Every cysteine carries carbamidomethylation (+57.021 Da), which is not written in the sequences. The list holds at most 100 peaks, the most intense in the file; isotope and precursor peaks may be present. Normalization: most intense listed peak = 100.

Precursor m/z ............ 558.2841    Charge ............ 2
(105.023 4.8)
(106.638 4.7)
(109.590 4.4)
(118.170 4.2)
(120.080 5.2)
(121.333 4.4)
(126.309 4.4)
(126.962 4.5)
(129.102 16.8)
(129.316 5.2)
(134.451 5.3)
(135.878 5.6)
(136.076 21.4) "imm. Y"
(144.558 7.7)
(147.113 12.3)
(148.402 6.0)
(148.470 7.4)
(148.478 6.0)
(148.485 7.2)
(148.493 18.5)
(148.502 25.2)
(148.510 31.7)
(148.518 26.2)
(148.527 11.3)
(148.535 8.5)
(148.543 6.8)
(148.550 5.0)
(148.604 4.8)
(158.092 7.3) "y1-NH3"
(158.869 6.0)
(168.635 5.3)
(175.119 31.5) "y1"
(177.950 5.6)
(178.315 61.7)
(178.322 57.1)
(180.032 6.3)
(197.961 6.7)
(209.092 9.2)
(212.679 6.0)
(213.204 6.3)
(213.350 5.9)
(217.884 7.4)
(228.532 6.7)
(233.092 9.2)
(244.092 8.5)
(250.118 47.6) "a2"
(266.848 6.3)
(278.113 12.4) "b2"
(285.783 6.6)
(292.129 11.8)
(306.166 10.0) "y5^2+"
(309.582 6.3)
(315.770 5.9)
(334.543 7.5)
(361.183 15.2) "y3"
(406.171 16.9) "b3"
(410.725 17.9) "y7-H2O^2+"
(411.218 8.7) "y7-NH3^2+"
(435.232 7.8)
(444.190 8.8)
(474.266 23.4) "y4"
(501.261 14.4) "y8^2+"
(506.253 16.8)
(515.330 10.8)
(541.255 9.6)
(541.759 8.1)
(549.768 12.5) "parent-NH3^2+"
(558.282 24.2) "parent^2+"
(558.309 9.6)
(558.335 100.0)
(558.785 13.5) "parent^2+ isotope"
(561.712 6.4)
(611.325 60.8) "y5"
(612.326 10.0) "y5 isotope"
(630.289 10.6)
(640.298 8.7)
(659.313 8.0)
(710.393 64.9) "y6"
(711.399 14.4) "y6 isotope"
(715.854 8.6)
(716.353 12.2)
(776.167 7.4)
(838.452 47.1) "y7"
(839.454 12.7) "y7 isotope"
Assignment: NYQVHLADR
Estimated confidence: secure
Mods: none
Theoretical neutral mass: 1114.5520 Da
Bond coverage: 7 of 8
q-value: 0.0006
Neutral mass: 1114.554 Da
Order not shown by the fragments: A7-D8

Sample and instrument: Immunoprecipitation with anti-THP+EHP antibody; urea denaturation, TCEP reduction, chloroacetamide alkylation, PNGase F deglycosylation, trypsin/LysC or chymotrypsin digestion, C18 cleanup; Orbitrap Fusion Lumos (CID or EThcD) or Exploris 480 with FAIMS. Sample details: organism: Homo sapiens; method: Orbitrap Fusion Lumos, trypsin digest, EThcD. The sample was digested using trypsin. Ion dissociation was performed by HCD.